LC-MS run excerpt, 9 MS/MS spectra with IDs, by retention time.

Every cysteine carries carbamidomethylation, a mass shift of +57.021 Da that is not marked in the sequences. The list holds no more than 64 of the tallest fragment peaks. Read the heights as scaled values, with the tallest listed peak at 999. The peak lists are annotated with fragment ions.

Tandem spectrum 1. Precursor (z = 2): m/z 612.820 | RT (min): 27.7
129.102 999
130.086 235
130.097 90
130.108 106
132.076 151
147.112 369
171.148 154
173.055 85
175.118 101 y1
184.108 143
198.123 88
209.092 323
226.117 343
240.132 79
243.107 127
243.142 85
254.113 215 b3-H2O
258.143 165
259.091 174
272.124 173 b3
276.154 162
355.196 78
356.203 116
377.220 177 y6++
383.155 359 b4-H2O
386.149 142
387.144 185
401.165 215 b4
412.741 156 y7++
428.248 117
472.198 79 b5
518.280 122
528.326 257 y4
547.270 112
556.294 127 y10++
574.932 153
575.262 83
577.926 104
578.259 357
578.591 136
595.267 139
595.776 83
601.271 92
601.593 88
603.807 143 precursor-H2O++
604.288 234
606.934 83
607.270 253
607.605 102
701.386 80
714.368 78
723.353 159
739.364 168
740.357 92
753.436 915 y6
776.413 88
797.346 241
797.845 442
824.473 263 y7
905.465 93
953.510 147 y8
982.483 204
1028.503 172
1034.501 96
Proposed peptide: (ac)-AGTEAPQPQKR [very high, 99%]
Theoretical neutral mass: 1223.6258 Da
Backbone bonds with an ion: 6 of 10
Protein's organism: Cricetulus griseus

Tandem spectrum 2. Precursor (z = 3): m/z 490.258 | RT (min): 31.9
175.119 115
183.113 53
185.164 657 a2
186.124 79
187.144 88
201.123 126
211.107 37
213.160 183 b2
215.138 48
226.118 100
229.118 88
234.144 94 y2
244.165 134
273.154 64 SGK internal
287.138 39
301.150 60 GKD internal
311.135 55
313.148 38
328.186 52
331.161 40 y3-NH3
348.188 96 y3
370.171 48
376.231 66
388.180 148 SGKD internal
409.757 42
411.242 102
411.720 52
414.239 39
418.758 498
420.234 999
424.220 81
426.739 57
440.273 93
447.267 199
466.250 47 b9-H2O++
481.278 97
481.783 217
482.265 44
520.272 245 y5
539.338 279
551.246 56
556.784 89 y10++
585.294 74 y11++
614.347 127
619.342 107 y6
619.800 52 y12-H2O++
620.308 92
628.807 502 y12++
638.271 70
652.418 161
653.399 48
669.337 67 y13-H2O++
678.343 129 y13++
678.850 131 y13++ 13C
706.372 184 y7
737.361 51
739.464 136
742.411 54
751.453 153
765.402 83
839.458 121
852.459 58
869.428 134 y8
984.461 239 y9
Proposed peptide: IVSGKDYSVTANSK [very high, 99%]
Theoretical neutral mass: 1467.7569 Da
Backbone bonds with an ion: 11 of 13

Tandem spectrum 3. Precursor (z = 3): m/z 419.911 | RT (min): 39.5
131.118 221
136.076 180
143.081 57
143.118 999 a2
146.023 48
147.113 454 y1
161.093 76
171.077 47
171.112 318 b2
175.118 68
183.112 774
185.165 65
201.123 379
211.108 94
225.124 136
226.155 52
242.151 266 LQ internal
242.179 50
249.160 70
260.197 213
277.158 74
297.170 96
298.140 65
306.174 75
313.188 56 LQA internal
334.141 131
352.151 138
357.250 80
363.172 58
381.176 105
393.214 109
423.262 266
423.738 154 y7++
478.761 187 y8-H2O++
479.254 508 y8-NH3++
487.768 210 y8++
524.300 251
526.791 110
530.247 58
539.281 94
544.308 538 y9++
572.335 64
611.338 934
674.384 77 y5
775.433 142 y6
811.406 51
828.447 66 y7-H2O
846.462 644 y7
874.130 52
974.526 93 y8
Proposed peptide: AVLQATLREEK [very high, 99%]
Theoretical neutral mass: 1256.7089 Da
Backbone bonds with an ion: 6 of 10

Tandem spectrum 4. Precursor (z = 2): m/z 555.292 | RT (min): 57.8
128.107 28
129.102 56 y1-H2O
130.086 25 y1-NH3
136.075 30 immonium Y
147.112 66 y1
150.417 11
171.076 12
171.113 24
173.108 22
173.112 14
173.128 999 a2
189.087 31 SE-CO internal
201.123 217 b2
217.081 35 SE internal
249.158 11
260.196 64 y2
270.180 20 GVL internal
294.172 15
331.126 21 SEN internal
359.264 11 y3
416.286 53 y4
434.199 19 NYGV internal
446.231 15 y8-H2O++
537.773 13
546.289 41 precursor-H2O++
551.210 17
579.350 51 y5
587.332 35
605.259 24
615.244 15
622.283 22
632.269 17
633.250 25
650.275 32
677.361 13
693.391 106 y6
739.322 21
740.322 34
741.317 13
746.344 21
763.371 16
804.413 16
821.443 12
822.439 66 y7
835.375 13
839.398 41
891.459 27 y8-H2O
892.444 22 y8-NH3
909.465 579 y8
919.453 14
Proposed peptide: SLSENYGVLK [very high, 99%]
Theoretical neutral mass: 1108.5764 Da
Backbone bonds with an ion: 8 of 9

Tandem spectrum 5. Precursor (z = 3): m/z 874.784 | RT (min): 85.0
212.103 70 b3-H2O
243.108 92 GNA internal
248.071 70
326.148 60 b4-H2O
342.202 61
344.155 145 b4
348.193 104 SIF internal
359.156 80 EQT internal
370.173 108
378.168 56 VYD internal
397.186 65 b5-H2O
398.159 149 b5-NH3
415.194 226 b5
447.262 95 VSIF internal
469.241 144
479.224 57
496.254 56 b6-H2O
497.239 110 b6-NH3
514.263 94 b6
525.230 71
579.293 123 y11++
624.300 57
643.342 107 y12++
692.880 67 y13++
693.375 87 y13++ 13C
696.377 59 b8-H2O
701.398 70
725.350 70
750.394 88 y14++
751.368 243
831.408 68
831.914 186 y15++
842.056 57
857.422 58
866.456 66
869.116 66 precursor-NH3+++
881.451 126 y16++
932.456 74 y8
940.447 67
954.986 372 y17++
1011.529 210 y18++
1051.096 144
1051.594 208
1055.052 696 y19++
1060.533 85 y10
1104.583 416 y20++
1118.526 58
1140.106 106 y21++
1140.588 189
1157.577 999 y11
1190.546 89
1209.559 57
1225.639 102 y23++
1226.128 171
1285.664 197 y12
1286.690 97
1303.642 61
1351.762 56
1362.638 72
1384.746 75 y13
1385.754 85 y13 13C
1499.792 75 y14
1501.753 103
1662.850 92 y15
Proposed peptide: ATGNAVSIFVYDVKPGAEEQTQVAK [very high, 99%]
Theoretical neutral mass: 2621.3337 Da
Backbone bonds with an ion: 14 of 24
Protein's organism: Cricetulus griseus

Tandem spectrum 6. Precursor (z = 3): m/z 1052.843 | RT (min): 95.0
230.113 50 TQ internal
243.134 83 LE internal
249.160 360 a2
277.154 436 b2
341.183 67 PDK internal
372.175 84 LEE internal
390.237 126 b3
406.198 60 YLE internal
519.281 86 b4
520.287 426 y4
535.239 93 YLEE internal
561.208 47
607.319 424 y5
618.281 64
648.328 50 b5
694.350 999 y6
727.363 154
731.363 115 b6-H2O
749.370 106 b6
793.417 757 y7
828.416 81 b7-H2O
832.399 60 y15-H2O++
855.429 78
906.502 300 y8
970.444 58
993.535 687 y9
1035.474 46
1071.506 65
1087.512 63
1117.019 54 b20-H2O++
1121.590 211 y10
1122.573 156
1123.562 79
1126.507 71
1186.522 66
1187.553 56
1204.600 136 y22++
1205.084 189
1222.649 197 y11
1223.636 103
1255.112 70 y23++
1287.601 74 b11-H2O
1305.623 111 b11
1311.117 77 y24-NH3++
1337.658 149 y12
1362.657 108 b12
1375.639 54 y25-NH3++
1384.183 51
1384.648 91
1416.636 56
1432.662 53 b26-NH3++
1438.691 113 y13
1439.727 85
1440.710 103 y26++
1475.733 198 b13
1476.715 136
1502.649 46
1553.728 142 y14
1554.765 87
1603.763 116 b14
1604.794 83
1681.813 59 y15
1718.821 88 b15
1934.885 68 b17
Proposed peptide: IYLEETPDKSEGIQDTDTQSLVSSPFTR [very high, 99%]
Theoretical neutral mass: 3155.5146 Da
Backbone bonds with an ion: 19 of 27

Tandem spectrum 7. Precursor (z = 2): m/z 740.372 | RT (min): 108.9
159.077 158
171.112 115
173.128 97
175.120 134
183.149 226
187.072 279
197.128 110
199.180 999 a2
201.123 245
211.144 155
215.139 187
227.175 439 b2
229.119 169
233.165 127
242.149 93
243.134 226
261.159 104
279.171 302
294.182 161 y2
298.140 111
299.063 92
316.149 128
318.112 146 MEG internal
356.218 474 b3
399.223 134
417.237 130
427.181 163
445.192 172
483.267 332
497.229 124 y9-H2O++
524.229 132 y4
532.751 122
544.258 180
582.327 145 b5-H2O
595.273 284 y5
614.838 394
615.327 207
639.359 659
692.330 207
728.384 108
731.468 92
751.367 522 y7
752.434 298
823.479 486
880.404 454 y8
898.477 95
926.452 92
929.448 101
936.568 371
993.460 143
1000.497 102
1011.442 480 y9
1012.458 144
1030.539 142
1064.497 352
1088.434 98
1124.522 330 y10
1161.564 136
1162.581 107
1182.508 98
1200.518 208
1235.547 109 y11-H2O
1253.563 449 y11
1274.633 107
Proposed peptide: IIELMEGVADDFK [very high, 99%]
Theoretical neutral mass: 1478.7327 Da
Backbone bonds with an ion: 8 of 12

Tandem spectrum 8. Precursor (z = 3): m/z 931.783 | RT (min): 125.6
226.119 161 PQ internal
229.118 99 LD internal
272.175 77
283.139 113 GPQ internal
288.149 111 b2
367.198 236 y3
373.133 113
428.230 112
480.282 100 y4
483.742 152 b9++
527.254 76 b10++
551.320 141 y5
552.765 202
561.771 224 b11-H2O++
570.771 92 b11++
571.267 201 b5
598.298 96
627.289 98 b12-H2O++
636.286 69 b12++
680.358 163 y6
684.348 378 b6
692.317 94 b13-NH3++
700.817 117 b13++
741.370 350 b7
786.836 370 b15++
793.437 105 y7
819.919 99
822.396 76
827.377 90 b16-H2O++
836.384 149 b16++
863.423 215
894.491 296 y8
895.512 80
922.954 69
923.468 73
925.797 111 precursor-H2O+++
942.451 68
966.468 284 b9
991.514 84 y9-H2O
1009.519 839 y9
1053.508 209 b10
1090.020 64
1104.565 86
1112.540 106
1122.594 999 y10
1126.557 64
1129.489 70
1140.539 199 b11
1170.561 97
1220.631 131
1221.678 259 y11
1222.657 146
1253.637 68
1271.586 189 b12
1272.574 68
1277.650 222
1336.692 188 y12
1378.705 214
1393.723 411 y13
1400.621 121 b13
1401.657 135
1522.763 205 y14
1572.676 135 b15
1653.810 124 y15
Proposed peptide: MRGPELGPQSSMEGDVLDTLEALGYK [very high, 99%]
Theoretical neutral mass: 2792.3361 Da
Backbone bonds with an ion: 19 of 25
Likely co-fragmented peptide: ENEITGPFLPFLDESR/2 at m/z 932.46, with 373.133 b3, 863.423 y7, 1220.631 y10, 1277.650 y11, 1378.705 y12

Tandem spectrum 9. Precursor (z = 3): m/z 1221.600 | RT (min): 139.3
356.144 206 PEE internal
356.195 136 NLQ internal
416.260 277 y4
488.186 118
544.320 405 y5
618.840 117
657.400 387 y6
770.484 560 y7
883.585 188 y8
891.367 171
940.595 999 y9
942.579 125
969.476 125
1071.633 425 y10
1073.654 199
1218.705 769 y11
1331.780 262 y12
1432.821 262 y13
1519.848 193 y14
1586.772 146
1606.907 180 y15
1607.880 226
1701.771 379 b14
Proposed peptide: EVNLQDIKEDLECDPEESSTLFMGILIQGLAR [high, 90%]
Theoretical neutral mass: 3661.7855 Da
Backbone bonds with an ion: 13 of 31

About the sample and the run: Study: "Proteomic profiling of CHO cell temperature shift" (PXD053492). Source organism: Cricetulus griseus. Experimental condition: strain: CHO-K1 (monoclonal antibody producing); material: cells; medium: SFM-II; treatment: 37 °C (no shift). Protease used: trypsin. Setup: Orbitrap Eclipse, HCD.